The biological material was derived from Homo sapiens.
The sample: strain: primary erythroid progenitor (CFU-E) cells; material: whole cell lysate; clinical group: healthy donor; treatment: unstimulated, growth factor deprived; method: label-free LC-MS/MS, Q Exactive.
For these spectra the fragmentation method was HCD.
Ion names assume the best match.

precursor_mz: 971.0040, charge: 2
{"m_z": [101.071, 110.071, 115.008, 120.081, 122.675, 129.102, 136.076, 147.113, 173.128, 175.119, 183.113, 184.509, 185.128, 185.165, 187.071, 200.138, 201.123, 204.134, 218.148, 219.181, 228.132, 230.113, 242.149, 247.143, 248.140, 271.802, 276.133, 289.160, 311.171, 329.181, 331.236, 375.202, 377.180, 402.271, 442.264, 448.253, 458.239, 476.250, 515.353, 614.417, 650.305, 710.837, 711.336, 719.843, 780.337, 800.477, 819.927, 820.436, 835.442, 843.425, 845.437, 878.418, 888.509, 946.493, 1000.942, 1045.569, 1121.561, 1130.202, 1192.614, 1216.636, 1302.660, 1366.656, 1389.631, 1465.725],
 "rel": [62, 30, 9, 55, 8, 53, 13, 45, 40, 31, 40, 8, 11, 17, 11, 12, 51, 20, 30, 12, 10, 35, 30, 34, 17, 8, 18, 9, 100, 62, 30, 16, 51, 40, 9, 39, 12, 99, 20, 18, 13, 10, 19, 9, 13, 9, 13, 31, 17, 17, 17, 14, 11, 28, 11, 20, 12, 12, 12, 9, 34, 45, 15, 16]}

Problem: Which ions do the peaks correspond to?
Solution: 147.113: y1 +K | 218.148: y2 +A | 331.236: y3 +L | 402.271: y4 +A | 515.353: y5 +L | 614.417: y6 +V | 800.477: y8 +AD | 1045.569: y11 +SAS | 1192.614: y12 +M[+15.9949] | 201.123: b2 +VT | 329.181: b3 +Q | 476.250: b4 +F | 129.102: y1-H2O | 200.138: y2-H2O | 183.113: b2-H2O | 311.171: b3-H2O | 458.239: b4-H2O | 878.418: b8-H2O | 173.128: a2 | 448.253: a4 | 185.128: int LA | 187.071: int AD | 230.113: int TQ | 247.143: int FV | 248.140: int QF-CO | 276.133: int QF | 375.202: int QFV | 377.180: int TQF | 101.071: Q immonium | 120.081: F immonium

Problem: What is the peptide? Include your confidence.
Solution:
1. VTQFVSSM[+15.9949]SASADVLALAK, 99%

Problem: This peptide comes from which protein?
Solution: Putative cytochrome b-c1 complex subunit Rieske-like protein 1 (UQCRFS1P1, P0C7P4), residues 142 to 160 (not unique: other genes encoding it, 1).

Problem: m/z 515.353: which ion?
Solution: The ion y5 gives the peak at m/z 515.353; it corresponds to the last 5 residues (LALAK), charge 1+.

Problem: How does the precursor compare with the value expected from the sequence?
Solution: The deviation from the calculated m/z of 971.0035 is +0.5 ppm.

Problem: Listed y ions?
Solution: y1, y2, y3, y4, y5, y6, y8, y11 and y12.